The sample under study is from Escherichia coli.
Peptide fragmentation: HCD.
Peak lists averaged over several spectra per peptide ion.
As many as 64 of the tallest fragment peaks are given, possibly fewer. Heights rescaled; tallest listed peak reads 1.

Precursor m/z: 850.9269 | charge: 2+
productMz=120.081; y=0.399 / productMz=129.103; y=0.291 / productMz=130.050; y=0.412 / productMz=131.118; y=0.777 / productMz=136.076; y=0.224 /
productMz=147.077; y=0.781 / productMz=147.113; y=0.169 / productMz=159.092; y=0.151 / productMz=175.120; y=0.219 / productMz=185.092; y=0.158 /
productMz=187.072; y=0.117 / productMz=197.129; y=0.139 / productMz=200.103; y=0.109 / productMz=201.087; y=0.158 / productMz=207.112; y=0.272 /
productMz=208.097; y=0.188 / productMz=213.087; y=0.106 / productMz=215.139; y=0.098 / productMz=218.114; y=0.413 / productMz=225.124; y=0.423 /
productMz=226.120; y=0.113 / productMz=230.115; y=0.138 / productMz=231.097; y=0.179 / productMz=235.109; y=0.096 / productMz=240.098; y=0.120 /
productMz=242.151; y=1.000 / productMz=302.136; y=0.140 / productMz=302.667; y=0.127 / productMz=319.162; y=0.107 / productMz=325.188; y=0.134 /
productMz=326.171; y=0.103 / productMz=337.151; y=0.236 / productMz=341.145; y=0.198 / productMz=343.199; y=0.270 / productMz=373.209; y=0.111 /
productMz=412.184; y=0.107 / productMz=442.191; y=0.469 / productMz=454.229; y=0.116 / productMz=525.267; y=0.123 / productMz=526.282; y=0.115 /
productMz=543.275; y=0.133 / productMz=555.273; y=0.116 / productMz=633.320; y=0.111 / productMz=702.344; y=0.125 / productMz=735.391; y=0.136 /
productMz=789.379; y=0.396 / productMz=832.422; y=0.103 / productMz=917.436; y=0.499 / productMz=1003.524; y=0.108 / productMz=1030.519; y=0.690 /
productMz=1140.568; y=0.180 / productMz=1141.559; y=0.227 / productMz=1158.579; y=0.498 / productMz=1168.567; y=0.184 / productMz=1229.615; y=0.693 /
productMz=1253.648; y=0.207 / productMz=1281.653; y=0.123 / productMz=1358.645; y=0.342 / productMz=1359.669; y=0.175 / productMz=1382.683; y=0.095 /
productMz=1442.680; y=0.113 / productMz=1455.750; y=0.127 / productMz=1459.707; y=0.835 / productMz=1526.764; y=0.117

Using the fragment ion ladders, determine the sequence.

The precursor is at m/z 850.9269, its charge is 2+, and its neutral mass is 1699.839 Da.

The y ions, taken from the C-terminus, build up from water plus a proton (19.018):
y(n) 240.098: +221.080 = residues not identified by this step
y(n) 341.145: +101.047 = T
y(n) 442.191: +101.046 = T
y(n) 555.273: +113.082 = L/I
y(n) 702.344: +147.071 = F
y(n) 789.379: +87.035 = S
y(n) 917.436: +128.057 = Q
y(n) 1030.519: +113.083 = L/I
y(n) 1158.579: +128.060 = Q
y(n) 1229.615: +71.036 = A
y(n) 1459.707: +230.092 = a mass that would fit E + T, or M + V
The gap from the last y ion to the whole peptide (MH+) is 241.14, which corresponds to a mass that would fit L/I + Q

b ions read from the N-terminal end; the starting point is a proton (1.007):
b2 242.151: +241.144 = a mass that would fit L/I + Q
b3 343.199: +101.048 = T
b5 543.275: +200.076 = a mass that would fit A + E, or C + P

b 343.199 plus y 1229.615 differs from the neutral mass plus two protons by 129.04 = E

These steps get as far as (241.144 Da)TEAQLQSFLTT(221.080 Da), leaving the gaps open. Any L could be I.

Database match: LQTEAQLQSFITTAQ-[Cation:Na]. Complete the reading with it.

241.144 = LQ (calculated 241.143)
221.080 = AQ-[Cation:Na] (calculated 221.078)
Total: 1699.839 Da calculated, 1699.839 Da from the precursor.

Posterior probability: 0.99
Assignments: 120.081 -> immonium F | 197.129 -> internal-IT-18 | 200.103 -> internal-AQ | 201.087 -> internal-EA | 207.112 -> internal-SF-28 | 213.087 -> internal-TE-18 | 215.139 -> internal-IT | 225.124 -> b2-17 | 230.115 -> internal-QT | 231.097 -> internal-TE | 235.109 -> internal-SF | 240.098 -> y2 | 242.151 -> b2 | 302.136 -> internal-TEA | 325.188 -> b3-18 | 326.171 -> b3-17 | 341.145 -> y3 | 343.199 -> b3 | 442.191 -> y4 | 454.229 -> b4-18 | 525.267 -> b5-18 | 543.275 -> b5 | 555.273 -> y5 | 702.344 -> y6 | 789.379 -> y7 | 917.436 -> y8 | 1030.519 -> y9 | 1140.568 -> y10-18 | 1141.559 -> y10-17 | 1158.579 -> y10 | 1229.615 -> y11 | 1442.680 -> y13-17 | 1459.707 -> y13